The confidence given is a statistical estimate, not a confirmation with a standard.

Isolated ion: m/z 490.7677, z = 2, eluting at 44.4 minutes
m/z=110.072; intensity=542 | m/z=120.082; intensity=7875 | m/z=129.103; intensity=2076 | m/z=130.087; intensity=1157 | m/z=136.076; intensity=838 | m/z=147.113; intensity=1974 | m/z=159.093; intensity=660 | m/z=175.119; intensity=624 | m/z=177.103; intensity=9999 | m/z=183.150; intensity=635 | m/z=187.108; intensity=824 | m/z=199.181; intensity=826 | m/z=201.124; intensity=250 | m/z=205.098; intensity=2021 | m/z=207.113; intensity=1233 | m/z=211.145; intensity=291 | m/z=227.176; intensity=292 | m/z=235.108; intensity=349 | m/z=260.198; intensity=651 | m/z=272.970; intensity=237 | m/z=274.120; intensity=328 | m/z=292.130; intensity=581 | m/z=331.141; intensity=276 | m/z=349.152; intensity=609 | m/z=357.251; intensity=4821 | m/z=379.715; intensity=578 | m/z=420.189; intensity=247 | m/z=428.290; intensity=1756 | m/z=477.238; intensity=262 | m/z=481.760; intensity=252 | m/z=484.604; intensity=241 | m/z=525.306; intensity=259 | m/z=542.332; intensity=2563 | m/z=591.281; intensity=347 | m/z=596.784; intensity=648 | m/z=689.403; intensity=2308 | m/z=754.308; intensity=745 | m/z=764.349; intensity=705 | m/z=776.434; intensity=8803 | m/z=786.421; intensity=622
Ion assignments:
ion	m/z
y1 +K	147.113
y2 +L	260.198
y3 +P	357.251
y4 +A	428.290
y5 +N	542.332
y6 +F	689.403
y7 +S	776.434
b2 +GF	205.098
b3 +S	292.130
y1-H2O	129.103
y1-NH3	130.087
y5-NH3	525.306
y7-H2O^2+	379.715
b3-H2O	274.120
a2	177.103
precursor-H2O^2+	481.760
internal PL-CO	183.150
internal FS-CO	207.113
internal PL	211.145
internal FS	235.108
internal SFN-H2O	331.141
internal SFN	349.152
internal SFNA	420.189
Imm-F	120.082
Top candidate: GFSFNAPLK
ID confidence: 99%
Mods: none
Precursor mass error: +8.3 ppm

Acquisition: Derived from Homo sapiens. Dissociation method: HCD.